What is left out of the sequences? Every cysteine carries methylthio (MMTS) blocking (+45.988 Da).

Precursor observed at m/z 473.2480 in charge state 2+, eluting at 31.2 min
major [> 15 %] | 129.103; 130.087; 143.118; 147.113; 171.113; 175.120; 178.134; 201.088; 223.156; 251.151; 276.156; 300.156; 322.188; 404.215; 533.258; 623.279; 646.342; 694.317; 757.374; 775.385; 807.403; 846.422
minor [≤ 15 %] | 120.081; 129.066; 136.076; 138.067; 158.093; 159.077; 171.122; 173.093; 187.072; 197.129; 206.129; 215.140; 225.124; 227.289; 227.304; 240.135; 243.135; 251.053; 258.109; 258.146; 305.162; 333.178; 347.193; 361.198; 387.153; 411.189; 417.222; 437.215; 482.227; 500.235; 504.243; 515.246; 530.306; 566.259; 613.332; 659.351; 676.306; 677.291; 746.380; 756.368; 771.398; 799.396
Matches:
1. VAEIEGAEK, 99%
Precursor error: -0.0 ppm | Bonds covered: 8 of 8 | From protein: T-complex protein 1 subunit beta (CCT2, Q940P8) | Taxon: Arabidopsis thaliana | Observed mass: 944.481 Da | Order not shown by the fragments: none
Peak identities: 129.066 (int(GA)); 129.103 (y1-H2O); 130.087 (y1-NH3); 143.118 (a2); 147.113 (y1); 159.077 (int(EG-CO)); 171.113 (b2); 173.093 (int(AE-CO)); 187.072 (int(EG)); 201.088 (int(AE)); 215.140 (int(EI-CO)); 225.124 (int(EI-H2O)); 243.135 (int(EI)); 258.109 (int(EGA)); 258.146 (y2-H2O); 276.156 (y2); 300.156 (b3); 347.193 (y3); 387.153 (int(EGAE)); 404.215 (y4); 515.246 (y5-H2O); 533.258 (y5); 646.342 (y6); 757.374 (y7-H2O); 775.385 (y7); 846.422 (y8)

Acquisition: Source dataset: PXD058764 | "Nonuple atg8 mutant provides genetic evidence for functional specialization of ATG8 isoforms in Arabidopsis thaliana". This one is from Arabidopsis thaliana. Experimental condition: strain: Col-0; material: seedlings, 7-day-old; extract: streptavidin pull-down of biotinylated proteins, on-bead trypsin digest. Proteolysis: trypsin. Which instrument and fragmentation? Orbitrap Exploris 480 and HCD.